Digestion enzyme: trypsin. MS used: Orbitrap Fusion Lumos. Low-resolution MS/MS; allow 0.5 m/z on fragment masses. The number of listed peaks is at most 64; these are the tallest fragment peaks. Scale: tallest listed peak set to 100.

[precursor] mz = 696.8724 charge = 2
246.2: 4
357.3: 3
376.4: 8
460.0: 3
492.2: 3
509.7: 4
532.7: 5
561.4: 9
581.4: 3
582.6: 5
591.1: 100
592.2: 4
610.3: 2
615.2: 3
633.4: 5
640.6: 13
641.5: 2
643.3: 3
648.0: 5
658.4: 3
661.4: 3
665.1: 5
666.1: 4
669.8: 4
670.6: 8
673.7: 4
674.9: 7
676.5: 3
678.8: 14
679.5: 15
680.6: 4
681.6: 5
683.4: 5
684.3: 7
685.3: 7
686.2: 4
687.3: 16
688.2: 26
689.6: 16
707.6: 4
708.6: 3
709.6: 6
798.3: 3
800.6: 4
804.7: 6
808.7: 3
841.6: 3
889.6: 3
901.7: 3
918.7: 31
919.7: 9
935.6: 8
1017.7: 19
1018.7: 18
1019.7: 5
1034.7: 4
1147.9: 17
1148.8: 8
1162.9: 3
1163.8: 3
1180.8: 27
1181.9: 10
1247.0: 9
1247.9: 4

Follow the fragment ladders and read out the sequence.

From precursor m/z 696.8724 and charge 2+, the neutral mass comes to 1391.730 Da.

In the y series, reading runs from the C-terminus and begins at water plus a proton (19.018):
y? 561.4: +542.4 = a gap, left open
y? 689.6: +128.2 = K/Q
y? 918.7: +229.1 = perhaps D + N, or K/Q + T (order unknown)
y? 1017.7: +99.0 = V
y? 1180.8: +163.1 = Y
MH+ - last y ion: 211.9 = perhaps D + P, or L/I + V (order unknown)

b series, reading in from the N-terminus, initial value a proton (1.007):
b? 376.4: +375.4 = a gap, left open
b? 889.6: +513.2 = a gap, left open
b? 1018.7: +129.1 = E
b? 1147.9: +129.2 = E
b? 1247.0: +99.1 = V
The whole peptide (MH+ - H2O) lies 127.7 above the last b ion, matching K/Q

Given the precursor mass, the b ion at 889.6 and the y ion at 561.4 break bonds that are 57.3 apart: G

Combined: [gap 211.9]YV[gap 229.1](K/Q)GEEV(K/Q). These steps give only the mass of each gap.

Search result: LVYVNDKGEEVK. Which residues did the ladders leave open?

211.9: LV, 212.152 by calculation
229.1: ND, 229.070 by calculation
Calculated mass 1391.730 Da; observed 1391.730 Da.

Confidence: 99%
Peak labels:
357.3  y3-H2O
376.4  b3
460.0  y8(2+)
561.4  y5
591.1  y10(2+)
640.6  y11(2+)
676.5  a6
688.2  prec-H2O(2+)
689.6  y6
889.6  b8
901.7  y8-NH3
918.7  y8
919.7  y8 iso1
1017.7  y9
1018.7  b9
1019.7  b9 iso1
1147.9  b10
1148.8  b10 iso1
1163.8  y10-NH3
1180.8  y10
1181.9  y10 iso1
1247.0  b11
1247.9  b11 iso1